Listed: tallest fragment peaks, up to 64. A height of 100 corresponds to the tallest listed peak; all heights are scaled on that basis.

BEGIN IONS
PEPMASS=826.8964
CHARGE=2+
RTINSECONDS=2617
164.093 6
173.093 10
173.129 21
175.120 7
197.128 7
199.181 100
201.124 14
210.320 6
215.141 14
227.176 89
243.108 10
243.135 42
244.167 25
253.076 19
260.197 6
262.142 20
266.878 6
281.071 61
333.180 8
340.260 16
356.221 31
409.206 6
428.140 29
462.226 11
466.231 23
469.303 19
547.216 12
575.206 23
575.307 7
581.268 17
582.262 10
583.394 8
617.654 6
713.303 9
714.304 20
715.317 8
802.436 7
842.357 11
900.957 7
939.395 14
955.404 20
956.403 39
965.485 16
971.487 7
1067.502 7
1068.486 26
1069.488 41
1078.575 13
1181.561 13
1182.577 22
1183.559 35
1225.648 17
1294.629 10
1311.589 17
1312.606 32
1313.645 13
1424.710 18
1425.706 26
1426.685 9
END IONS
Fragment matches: a2 = 253.076, b2 = 281.071, y3 = 333.180, b3 = 428.140, y4 = 462.226, a4 = 547.216, b4 = 575.206, y5 = 575.307, y7 = 802.436, y8 = 965.485, y9 = 1078.575, y10 = 1225.648
First choice: C[Pyro-carbamidomethyl]HFFIYNILEGEK 75%
Measured neutral mass: 1651.778 Da

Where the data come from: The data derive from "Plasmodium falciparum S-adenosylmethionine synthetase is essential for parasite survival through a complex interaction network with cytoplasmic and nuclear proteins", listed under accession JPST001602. The sample: organism: Plasmodium falciparum; strain: NF54; extract: streptavidin pull-down of biotinylated proteins; method: nanoLC-MS/MS Orbitrap Exploris 480 DDA positive mode. Peptides were produced with trypsin as the protease. Peptide fragmentation: HCD.